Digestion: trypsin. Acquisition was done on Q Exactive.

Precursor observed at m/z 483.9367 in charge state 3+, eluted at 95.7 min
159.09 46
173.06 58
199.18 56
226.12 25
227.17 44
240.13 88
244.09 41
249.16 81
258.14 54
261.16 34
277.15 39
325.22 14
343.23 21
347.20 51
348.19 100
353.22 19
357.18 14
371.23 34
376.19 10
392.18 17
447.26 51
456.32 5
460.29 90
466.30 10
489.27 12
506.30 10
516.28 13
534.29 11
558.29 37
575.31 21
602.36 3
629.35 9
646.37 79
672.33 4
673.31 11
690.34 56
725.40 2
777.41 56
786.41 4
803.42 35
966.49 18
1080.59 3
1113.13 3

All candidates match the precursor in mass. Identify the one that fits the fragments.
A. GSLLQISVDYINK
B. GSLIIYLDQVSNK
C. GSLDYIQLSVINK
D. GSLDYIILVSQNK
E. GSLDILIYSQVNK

Which one? B, GSLIIYLDQVSNK.

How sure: confident
Fragment matches: y2 261.16; y3 348.19; y4 447.26; y5 575.31; y6 690.34; y7 803.42; y8 966.49; b3 258.14; b4 371.23; y5-NH3 558.29; y6-H2O 672.33; y6-NH3 673.31; b3-H2O 240.13; b4-H2O 353.22; b5-H2O 466.30; a4 343.23; precursor++ 725.40; int LI-CO 199.18; int LI 227.17; int DQ 244.09; int IY-CO 249.16; int IY 277.15; int LDQ 357.18; int YLD 392.18